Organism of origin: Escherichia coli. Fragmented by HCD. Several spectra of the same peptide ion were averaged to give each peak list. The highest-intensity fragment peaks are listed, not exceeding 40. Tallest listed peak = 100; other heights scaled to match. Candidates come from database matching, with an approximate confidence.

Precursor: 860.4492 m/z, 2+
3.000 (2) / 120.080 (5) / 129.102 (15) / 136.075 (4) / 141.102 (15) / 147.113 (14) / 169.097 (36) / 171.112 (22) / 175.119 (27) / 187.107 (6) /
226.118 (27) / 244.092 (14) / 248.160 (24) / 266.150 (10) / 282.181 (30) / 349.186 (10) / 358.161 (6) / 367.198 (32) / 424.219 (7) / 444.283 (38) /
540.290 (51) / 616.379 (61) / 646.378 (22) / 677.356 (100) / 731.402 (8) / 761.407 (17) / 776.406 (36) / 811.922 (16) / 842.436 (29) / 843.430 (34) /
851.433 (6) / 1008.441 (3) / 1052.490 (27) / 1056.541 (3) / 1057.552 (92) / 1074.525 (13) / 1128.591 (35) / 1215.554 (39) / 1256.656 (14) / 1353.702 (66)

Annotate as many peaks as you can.
y1 = 147.113, y2 = 248.160, y4 = 444.283, y6 = 646.378, y7 = 761.407, y10 = 1057.552, y11 = 1128.591, y12 = 1256.656, y13 = 1353.702, y13 2+ = 677.356, y15 2+ = 776.406, y16 2+ = 811.922, b2 = 169.097, b3 = 266.150, b4 = 367.198, b11 = 1074.525, y1-H2O = 129.102, b4-H2O = 349.186, a2 = 141.102, int(PQ) = 226.118, int(QN(deam)) = 244.092, int(PTPQ) = 424.219

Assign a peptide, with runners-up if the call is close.
  PAPTPQAPAQN(deam)TTPVTK 99%

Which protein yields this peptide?
Septum site-determining protein MinC (minC, P18196), residues 108 to 124.

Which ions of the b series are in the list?
b2, b3, b4 and b11.

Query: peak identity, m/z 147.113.
The signal at m/z 147.113 corresponds to y1, namely the last residue (K), charge 1+.

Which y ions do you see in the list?
y1, y2, y4, y6, y7, y10, y11, y12, y13, y15 and y16.